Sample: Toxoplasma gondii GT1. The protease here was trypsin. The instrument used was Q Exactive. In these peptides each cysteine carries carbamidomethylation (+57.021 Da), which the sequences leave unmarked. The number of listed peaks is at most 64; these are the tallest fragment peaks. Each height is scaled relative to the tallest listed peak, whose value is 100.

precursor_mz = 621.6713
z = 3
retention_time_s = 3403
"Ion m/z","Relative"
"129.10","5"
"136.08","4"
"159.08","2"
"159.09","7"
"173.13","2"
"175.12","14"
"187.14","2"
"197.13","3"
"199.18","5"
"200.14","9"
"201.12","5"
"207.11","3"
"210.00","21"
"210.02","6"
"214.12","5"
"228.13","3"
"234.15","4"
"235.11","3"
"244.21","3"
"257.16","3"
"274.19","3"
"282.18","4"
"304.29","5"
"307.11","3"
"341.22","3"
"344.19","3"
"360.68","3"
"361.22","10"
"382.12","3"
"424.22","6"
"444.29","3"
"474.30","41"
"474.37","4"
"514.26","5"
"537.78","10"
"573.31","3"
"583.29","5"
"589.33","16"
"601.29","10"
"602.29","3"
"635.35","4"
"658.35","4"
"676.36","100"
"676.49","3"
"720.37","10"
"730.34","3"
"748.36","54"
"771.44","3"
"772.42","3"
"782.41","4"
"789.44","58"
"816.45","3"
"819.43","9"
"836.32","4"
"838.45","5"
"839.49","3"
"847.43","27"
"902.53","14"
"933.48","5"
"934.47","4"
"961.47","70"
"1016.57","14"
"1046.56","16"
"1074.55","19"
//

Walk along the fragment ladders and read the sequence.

Charge 3+ and m/z 621.6713 put the neutral mass of the precursor at 1861.992 Da.

Beginning at water plus a proton (19.018), read the y ions from the C-terminus:
y1 175.12: +156.10 = R
y2 274.19: +99.07 = V
y3 361.22: +87.03 = S
y4 474.30: +113.08 = L/I
y5 589.33: +115.03 = D
y6 676.36: +87.03 = S
y7 789.44: +113.08 = L/I
y8 902.53: +113.09 = L/I
y9 1016.57: +114.04 = N
Difference between MH+ and the last y ion: 846.43 = a stretch of undetermined residues

Here is the b series, read from the N-terminus and starting from a proton (1.007):
b? 514.26: +513.25 = a stretch of undetermined residues
b? 601.29: +87.03 = S
b? 748.36: +147.07 = F
b? 847.43: +99.07 = V
b? 961.47: +114.04 = N
b? 1074.55: +113.08 = L/I

Partial sequence: [gap 513.25]SFVNLLSDLSVR. Any L could be I.

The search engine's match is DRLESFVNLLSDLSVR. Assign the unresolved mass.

513.25: DRLE, 513.255 by calculation
Its calculated mass is 1861.990 Da, and the precursor gives 1861.992.

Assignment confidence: 99%
Peak labels:
173.13 → internal-LS-CO
175.12 → y(1)+
200.14 → internal-NL-CO
201.12 → internal-LS
207.11 → internal-SF-CO
214.12 → internal-VN
228.13 → internal-NL
235.11 → internal-SF
257.16 → y(2)-NH3+
274.19 → y(2)+
341.22 → internal-NLL
344.19 → y(3)-NH3+
361.22 → y(3)+
424.22 → b(7)++
474.30 → y(4)+
514.26 → b(4)+
537.78 → b(9)++
589.33 → y(5)+
601.29 → b(5)+
658.35 → y(6)-H2O+
676.36 → y(6)+
720.37 → a(6)+
748.36 → b(6)+
771.44 → y(7)-H2O+
772.42 → y(7)-NH3+
789.44 → y(7)+
819.43 → a(7)+
847.43 → b(7)+
902.53 → y(8)+
933.48 → a(8)+
961.47 → b(8)+
1016.57 → y(9)+
1046.56 → a(9)+
1074.55 → b(9)+